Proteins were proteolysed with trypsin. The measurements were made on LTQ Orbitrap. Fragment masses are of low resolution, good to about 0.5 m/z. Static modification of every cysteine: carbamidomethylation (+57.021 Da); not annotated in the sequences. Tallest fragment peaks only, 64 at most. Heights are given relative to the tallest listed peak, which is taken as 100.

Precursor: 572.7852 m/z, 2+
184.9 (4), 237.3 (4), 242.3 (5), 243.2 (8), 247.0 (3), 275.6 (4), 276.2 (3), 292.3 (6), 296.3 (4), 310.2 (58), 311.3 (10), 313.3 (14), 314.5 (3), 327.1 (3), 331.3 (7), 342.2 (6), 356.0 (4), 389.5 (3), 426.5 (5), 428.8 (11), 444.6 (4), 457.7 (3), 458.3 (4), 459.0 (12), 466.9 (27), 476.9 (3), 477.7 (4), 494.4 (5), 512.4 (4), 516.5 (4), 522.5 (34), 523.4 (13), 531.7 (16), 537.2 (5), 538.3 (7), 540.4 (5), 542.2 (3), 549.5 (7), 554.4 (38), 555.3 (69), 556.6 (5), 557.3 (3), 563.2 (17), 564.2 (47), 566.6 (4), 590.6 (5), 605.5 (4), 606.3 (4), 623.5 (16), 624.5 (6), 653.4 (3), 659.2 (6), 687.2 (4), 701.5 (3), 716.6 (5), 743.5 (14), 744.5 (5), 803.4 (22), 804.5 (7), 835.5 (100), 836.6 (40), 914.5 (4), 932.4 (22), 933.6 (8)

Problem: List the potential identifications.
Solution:
1) VLESGHPDYK, probability 99%

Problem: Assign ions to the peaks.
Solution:
mz,ion
292.3,y2-H2O
310.2,y2
342.2,b3
466.9,y8 2+
522.5,y4
523.4,y4 isotope
564.2,prec-H2O 2+
605.5,b6-H2O
623.5,b6
624.5,b6 isotope
659.2,y5
803.4,y7
804.5,y7 isotope
835.5,b8
836.6,b8 isotope
914.5,y8-H2O
932.4,y8
933.6,y8 isotope

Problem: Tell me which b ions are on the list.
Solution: b3, b6 and b8.

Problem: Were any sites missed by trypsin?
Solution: None were missed.